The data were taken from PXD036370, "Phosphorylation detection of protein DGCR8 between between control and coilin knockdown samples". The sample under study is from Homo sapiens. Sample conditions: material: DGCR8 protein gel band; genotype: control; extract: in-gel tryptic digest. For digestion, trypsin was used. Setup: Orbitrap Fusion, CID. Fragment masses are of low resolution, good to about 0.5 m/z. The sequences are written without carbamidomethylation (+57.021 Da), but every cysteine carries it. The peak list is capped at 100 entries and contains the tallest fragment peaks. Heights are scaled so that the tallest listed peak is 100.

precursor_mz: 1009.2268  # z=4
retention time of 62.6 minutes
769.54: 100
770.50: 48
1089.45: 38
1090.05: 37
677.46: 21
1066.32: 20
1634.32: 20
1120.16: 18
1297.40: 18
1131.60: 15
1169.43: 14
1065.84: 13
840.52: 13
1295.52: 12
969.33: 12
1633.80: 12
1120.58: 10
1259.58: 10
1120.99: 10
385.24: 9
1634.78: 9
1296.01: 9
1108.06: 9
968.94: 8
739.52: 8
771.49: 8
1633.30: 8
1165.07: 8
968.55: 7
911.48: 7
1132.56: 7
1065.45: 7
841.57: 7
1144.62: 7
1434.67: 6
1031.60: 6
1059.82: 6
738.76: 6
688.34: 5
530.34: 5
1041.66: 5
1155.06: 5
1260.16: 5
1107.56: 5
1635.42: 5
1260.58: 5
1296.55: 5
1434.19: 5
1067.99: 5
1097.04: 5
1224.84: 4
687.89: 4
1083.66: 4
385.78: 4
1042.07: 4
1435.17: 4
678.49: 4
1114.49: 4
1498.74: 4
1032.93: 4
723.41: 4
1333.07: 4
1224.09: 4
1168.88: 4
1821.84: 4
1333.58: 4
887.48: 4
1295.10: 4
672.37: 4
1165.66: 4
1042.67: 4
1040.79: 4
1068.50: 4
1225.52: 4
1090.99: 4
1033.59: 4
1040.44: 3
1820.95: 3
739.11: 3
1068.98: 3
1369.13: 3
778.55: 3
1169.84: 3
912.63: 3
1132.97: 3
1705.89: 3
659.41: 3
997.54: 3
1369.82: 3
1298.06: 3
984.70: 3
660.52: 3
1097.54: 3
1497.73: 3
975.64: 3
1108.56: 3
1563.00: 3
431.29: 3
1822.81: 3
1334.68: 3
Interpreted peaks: 385.24 -> y8²⁺, 431.29 -> y4, 530.34 -> b5, 659.41 -> b6-H2O, 677.46 -> b6, 678.49 -> b6 iso1, 769.54 -> y8, 770.50 -> y8 iso1, 840.52 -> y9, 841.57 -> y9 iso1, 887.48 -> b8, 968.94 -> y30³⁺, 1040.79 -> y11, 1108.06 -> y23²⁺, 1120.16 -> y34³⁺, 1131.60 -> b10, 1132.56 -> b10 iso1, 1165.07 -> y24²⁺, 1497.73 -> b29²⁺, 1633.30 -> b32²⁺, 1705.89 -> b16, 1820.95 -> b17, 1821.84 -> b17 iso1
Ranked matches:
* SAELEFPLDEPDSM[+15.9949]GADPGPPDEKDPLGAEAAPGALGQVK (90%)
Modified residues: oxidation on M14
Precursor mass error: -0.1 ppm
Cleavages seen: 10 of 39
Protein: Microprocessor complex subunit DGCR8 (DGCR8, Q8WYQ5)
Species: Homo sapiens
Measured neutral mass: 4032.878 Da